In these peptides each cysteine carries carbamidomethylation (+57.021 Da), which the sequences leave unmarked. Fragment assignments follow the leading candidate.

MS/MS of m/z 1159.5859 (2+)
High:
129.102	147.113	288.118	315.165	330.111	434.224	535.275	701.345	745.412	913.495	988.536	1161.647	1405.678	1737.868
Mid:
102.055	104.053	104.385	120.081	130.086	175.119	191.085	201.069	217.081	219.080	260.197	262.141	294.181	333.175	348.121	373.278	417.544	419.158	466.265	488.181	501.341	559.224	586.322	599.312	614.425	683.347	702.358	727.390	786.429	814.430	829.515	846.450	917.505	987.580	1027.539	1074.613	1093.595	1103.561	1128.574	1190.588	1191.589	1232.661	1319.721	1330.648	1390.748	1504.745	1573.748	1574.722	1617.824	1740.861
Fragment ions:
  147.113 y1
  262.141 y2
  333.175 y3
  434.224 y4
  535.275 y5
  745.412 y7
  846.450 y8
  917.505 y9
  988.536 y10
  1103.561 y11
  1190.588 y12
  1405.678 y14
  1504.745 y15
  1617.824 y16
  315.165 b3
  586.322 b6
  701.345 b7
  814.430 b8
  913.495 b9
  1027.539 b10
  1128.574 b11
  1330.648 b13
  1573.748 b16
  129.102 y1-H2O
  130.086 y1-NH3
  727.390 y7-H2O
  683.347 b7-H2O
  599.312 b12-H2O^2+
  786.429 a8
  288.118 internal-TAD
  1191.589 y12 13C
Putative peptide: KADGTLDIVNTSN[Deamidated]AATPLTTADK (near certain)
PTMs: deamidation on N13; Formula: C97H164N26O39; Monoisotopic mass: 2317.1649 Da; Error: -3.3 ppm; Intensity explained: 56%; Bond coverage: 17 of 22; Protein match: Superoxide dismutase (sodB, A0A0H3LL25); Neutral mass: 2317.157 Da

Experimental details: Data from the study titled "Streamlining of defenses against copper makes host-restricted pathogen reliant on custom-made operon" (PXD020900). Species: Bordetella bronchiseptica. Sample details: material: cells; medium: Stainer-Scholte medium. Cleavage enzyme: trypsin. Measurements were performed with Q Exactive as the instrument.